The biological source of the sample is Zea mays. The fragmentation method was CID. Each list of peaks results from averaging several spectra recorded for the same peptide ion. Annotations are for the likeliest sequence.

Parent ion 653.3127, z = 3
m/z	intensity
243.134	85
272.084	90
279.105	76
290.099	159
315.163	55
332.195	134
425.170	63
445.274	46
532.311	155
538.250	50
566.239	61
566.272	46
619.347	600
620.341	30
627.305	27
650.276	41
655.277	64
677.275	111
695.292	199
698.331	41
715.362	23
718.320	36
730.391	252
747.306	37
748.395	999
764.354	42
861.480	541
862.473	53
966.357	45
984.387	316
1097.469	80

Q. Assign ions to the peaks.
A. 332.20 (y3 +NAK) | 445.27 (y4 +L) | 532.31 (y5 +S) | 619.35 (y6 +S) | 748.40 (y7 +E) | 861.48 (y8 +L) | 290.10 (b3 +SSD) | 566.24 (b5 +YL) | 695.29 (b6 +E) | 984.39 (b9 +SSD) | 1097.47 (b10 +I) | 315.16 (y3-NH3) | 730.39 (y7-H2O) | 272.08 (b3-H2O) | 677.28 (b6-H2O) | 966.36 (b9-H2O) | 538.25 (a5) | 243.13 (int LE) | 620.34 (y6 13C) | 862.47 (y8 13C)

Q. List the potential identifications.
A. SSDYLESSDILESSLNAK
Match probability: 0.99

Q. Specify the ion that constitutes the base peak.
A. m/z 748.395 corresponds to y7, i.e. the last 7 residues (ESSLNAK), charge 1+.

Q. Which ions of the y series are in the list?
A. y3, y4, y5, y6, y7 and y8.